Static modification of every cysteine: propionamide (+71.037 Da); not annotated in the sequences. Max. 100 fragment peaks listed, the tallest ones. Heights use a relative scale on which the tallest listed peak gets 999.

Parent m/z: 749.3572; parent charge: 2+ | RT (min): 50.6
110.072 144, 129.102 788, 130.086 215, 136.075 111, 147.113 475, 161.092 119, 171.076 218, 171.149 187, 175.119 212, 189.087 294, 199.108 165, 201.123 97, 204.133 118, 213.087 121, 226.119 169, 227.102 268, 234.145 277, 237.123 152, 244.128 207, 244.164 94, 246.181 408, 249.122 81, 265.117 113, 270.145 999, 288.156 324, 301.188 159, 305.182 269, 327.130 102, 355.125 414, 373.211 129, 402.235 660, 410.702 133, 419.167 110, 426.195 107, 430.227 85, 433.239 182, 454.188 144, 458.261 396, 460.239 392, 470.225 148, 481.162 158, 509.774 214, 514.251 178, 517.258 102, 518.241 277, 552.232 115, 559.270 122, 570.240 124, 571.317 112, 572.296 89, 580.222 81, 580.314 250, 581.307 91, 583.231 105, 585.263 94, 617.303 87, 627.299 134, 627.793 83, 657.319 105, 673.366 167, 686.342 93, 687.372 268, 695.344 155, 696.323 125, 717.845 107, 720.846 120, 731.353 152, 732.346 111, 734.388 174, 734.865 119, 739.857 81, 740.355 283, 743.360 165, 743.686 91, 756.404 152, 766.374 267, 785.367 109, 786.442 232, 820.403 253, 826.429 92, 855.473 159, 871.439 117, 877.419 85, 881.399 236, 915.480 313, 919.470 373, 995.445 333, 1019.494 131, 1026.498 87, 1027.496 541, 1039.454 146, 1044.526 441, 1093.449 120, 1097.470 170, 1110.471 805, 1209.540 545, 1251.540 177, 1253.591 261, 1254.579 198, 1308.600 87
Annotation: y1 147.113, y2 244.164, y3 301.188, y4 430.227, y5 559.270, y6 687.372, y7 786.442, y8 915.480, y9 1044.526, y10^2 572.296, b3 355.125, b4 454.188, b5 583.231, b8^2 470.225, y1-H2O 129.102, y1-NH3 130.086, y9-H2O 1026.498, y9-NH3 1027.496, y9-NH3^2 514.251, a3 327.130, a4 426.195, precursor-H2O^2 740.355
Proposed sequence: [-18.0106]-ENEVEEVKEEGPK
Match confidence: medium, 75%
Competing matches: other, very low, 25%

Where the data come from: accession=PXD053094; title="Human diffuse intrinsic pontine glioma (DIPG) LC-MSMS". The sample was prepared from Homo sapiens. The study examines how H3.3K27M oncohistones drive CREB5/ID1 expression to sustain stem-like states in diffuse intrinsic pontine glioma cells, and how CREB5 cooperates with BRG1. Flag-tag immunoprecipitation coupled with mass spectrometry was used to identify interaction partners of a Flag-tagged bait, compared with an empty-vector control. Digestion enzyme: trypsin. The fragmentation method was HCD, and the measurements were made on Q Exactive HF.